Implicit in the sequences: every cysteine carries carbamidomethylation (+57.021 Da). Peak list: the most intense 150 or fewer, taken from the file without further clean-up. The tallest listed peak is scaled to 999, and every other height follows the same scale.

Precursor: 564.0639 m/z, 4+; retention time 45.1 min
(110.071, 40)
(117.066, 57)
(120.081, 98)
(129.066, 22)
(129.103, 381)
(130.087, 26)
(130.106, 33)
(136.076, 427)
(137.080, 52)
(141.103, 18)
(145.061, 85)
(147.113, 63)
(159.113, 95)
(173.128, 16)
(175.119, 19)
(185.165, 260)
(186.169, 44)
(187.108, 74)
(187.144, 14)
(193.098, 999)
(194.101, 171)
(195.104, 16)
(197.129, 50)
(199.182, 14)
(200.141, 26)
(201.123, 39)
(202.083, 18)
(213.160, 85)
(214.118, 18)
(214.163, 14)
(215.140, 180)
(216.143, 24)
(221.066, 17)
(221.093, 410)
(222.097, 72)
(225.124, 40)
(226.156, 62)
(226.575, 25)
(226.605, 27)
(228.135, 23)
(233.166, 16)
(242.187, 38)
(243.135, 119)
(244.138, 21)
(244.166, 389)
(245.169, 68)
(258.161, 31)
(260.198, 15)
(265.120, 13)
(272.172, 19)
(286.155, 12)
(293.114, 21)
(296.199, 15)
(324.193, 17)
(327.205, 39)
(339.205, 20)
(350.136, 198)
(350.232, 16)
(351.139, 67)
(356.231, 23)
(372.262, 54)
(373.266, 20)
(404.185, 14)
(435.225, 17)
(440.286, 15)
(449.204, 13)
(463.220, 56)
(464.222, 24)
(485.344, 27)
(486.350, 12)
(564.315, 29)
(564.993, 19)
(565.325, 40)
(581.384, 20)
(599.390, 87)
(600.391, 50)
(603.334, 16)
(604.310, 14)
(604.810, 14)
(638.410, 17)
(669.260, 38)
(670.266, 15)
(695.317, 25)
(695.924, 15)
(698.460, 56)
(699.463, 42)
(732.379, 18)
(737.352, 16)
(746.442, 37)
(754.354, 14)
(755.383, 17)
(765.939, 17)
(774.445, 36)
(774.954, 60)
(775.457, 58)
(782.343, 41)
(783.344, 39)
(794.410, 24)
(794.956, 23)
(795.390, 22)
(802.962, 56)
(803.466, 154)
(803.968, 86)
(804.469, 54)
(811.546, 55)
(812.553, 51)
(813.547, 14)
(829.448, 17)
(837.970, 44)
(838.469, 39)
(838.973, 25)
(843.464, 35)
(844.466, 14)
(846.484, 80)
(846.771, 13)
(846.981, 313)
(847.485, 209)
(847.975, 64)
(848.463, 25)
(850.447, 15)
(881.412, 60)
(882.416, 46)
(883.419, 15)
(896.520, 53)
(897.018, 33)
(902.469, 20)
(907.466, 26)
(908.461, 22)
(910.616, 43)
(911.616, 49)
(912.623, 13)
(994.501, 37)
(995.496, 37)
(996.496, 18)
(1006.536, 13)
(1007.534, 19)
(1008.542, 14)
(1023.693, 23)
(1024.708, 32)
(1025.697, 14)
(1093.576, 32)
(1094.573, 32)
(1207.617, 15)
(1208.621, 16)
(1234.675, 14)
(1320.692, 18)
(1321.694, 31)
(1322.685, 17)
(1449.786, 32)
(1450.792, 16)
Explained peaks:
- 110.07: imm H
- 117.07: int. SG-CO
- 129.10: y1-H2O
- 130.09: y1-NH3
- 130.11: y1-H2O M+1
- 136.08: imm Y
- 137.08: imm Y M+1
- 145.06: int. SG
- 147.11: y1
- 159.11: int. VS-CO
- 185.17: int. LV-CO
- 186.17: int. LV-CO M+1
- 187.11: int. VS
- 193.10: a2
- 194.10: a2 M+1
- 195.10: a2 M+2
- 200.14: int. NL-CO
- 202.08: int. SGG
- 213.16: int. LV
- 214.12: int. VN
- 214.16: int. LV M+1
- 215.14: int. EL-CO
- 216.14: int. EL-CO M+1
- 221.09: b2
- 222.10: b2 M+1
- 225.12: int. EL-H2O
- 226.16: y2-H2O
- 228.14: int. NL
- 242.19: int. LK
- 243.14: int. EL
- 244.14: int. EL M+1
- 244.17: y2
- 245.17: y2 M+1
- 265.12: int. YE-CO
- 293.11: int. YE
- 327.21: int. LVN
- 350.14: b3
- 351.14: b3 M+1
- 356.23: int. NLK
- 372.26: y3
- 373.27: y3 M+1
- 435.23: a4
- 440.29: int. LVNL
- 463.22: b4
- 464.22: b4 M+1
- 485.34: y4
- 486.35: y4 M+1
- 599.39: y5
- 600.39: y5 M+1
- 698.46: y6
- 699.46: y6 M+1
- 765.94: y14-NH3 2+
- 774.45: y14 2+
- 802.96: y15 2+
- 811.55: y7
- 812.55: y7 M+1
- 837.97: y16-NH3 2+
- 838.47: y16-NH3 2+ M+1
- 838.97: y16-NH3 2+ M+2
- 846.48: y16 2+
- 910.62: y8
- 911.62: y8 M+1
- 912.62: y8 M+2
- 1023.69: y9
Proposed sequence: GYELVSGGTDNHLVLVNLKPK
Estimated confidence: very high, 99%
Next best: none close
Modifications: none
Monoisotopic mass: 2252.2165 Da
Error: +4.4 ppm
Intensity explained: 67%
Bonds covered: 15 of 20
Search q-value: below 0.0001
Neutral mass: 2252.226 Da
Residues the ladder does not order: G1-Y2, G8-H12

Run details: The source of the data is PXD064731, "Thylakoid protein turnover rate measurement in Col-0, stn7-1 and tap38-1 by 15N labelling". Source organism: Arabidopsis thaliana. The sample: strain: Col-0; genotype: wild type; treatment: 15N metabolic labelling. Enzyme used for proteolysis: trypsin. These are HCD spectra acquired on Orbitrap Exploris 240.